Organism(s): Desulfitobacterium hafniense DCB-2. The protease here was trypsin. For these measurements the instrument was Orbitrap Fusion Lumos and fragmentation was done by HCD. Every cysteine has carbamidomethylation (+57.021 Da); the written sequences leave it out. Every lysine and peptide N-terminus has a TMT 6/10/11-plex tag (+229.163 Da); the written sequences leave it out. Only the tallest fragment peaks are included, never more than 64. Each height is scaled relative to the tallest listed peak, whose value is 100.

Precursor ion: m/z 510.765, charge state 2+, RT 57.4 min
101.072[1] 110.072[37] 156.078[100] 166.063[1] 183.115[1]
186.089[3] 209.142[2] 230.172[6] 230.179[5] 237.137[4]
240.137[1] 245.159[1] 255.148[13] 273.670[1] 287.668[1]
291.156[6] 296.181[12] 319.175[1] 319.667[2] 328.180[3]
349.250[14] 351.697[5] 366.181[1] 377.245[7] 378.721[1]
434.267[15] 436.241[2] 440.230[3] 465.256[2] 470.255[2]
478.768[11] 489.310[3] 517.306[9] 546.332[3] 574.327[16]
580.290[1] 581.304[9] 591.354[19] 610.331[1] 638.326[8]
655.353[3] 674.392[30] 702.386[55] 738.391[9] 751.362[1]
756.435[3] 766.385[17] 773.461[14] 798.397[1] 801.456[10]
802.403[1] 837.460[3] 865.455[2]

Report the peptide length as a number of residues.
Its length is 7 residues.

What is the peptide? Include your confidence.
FGM(ox)GQVH, probability 99%

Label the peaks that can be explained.
101.07 (Q immonium), 110.07 (H immonium), 156.08 (y(1)), 186.09 (int(GQ)), 230.17 (cleaved tag), 237.14 (y(2)-H2O), 255.15 (y(2)), 349.25 (a(1)), 366.18 (y(3)-NH3), 377.25 (b(1)), 434.27 (b(2)), 440.23 (y(4)), 478.77 (precursor-CH4SO²⁺), 517.31 (b(3)-CH4SO), 574.33 (b(4)-CH4SO), 580.29 (y(6)-CH4SO), 581.30 (b(3)), 610.33 (a(4)), 638.33 (b(4)), 702.39 (b(5)-CH4SO), 738.39 (a(5)), 766.39 (b(5)), 801.46 (b(6)-CH4SO), 837.46 (a(6)), 865.46 (b(6))

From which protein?
Uroporphyrinogen decarboxylase (URO-D) domain-containing protein (Dhaf_0721, B8FVZ9), residues 225 to 231.

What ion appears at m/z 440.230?
m/z 440.230 is due to y(4), that is, the last 4 residues (GQVH), charge 1+.